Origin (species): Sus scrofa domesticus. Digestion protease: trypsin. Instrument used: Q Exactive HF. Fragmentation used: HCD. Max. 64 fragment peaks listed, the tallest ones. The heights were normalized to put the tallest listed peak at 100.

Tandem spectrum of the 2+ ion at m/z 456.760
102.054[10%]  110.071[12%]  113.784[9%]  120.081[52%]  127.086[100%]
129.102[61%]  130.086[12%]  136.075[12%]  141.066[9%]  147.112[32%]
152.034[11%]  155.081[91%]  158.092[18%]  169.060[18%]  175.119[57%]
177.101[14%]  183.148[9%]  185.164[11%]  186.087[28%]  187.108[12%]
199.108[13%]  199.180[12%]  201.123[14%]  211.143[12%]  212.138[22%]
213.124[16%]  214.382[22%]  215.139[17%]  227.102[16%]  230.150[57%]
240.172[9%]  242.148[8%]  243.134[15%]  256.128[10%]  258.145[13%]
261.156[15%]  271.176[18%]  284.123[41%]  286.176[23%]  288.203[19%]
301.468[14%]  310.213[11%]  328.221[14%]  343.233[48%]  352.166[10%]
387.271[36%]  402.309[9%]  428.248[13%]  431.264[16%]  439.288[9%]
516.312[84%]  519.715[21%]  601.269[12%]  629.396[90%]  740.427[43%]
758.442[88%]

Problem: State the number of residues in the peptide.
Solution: The peptide is 8 residues long.

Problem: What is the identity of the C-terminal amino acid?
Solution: The residue is arginine (R).

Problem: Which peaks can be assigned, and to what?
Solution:
mz,ion
127.086,a2
155.081,b2
629.396,y5
758.442,y6
516.312,y4
175.119,y1
740.427,y6-H2O
284.123,b3
387.271,y3
288.203,y2
158.092,y1-NH3
271.176,y2-NH3
215.139,internal EL-CO
227.102,internal PE
243.134,internal EL
428.248,y7²⁺
199.108,internal PE-CO
256.128,a3
102.054,imm. E

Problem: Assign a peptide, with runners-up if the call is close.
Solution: GPELEVLR
P(correct): 0.99